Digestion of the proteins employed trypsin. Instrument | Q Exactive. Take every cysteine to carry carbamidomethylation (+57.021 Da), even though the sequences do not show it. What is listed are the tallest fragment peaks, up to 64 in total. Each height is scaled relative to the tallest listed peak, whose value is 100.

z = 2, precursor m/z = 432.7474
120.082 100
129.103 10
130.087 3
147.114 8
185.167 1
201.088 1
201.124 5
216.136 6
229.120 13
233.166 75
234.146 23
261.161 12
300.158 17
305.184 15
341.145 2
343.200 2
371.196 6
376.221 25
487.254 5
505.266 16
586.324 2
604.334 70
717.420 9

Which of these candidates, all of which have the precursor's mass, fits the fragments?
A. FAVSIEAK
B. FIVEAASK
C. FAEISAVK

The peptide is FIVEAASK (B). Counting the matched b and y ions gives 2 for A, 8 for B and 2 for C.

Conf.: fairly confident
Fragment matches: [(147.114, "y1"), (234.146, "y2"), (305.184, "y3"), (376.221, "y4"), (505.266, "y5"), (604.334, "y6"), (717.420, "y7"), (261.161, "b2"), (129.103, "y1-H2O"), (130.087, "y1-NH3"), (216.136, "y2-H2O"), (487.254, "y5-H2O"), (586.324, "y6-H2O"), (233.166, "a2"), (201.088, "EA internal"), (201.124, "VE-CO internal"), (229.120, "VE internal"), (300.158, "VEA internal"), (371.196, "VEAA internal"), (120.082, "imm. F")]